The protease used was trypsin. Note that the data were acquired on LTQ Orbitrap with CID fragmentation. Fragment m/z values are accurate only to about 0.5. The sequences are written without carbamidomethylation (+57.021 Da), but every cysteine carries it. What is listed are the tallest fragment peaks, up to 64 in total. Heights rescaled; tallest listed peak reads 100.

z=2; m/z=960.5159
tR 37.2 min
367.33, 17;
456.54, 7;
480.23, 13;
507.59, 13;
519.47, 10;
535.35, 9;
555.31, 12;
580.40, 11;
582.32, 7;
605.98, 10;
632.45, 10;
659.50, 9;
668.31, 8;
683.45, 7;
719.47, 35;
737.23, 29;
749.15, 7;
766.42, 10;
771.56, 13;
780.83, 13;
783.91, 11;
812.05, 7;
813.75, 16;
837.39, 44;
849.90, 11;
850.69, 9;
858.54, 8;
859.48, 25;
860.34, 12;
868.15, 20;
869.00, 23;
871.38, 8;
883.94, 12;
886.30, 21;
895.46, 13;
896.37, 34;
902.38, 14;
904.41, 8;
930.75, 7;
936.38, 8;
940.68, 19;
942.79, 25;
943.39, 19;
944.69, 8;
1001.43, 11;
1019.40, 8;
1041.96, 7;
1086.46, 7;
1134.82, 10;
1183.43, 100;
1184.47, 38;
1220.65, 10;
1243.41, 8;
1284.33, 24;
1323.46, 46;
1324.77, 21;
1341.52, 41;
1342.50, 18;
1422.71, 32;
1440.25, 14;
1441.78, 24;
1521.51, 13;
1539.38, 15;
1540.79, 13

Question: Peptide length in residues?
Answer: 19 residues in total.

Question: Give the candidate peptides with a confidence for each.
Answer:
- IAPVVVGTPAITETTAGHW: almost certain

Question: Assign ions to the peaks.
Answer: b5 480.23; b8 737.23; b18++ 858.54; y8 902.38; y10 1086.46; y11 1183.43; y11 iso1 1184.47; y12 1284.33; y13 1341.52; y13 iso1 1342.50; b16 or y15-H2O 1521.51; y15 1539.38

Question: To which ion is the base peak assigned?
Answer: m/z 1183.43 = y11; the last 11 residues (PAITETTAGHW), charge 1+.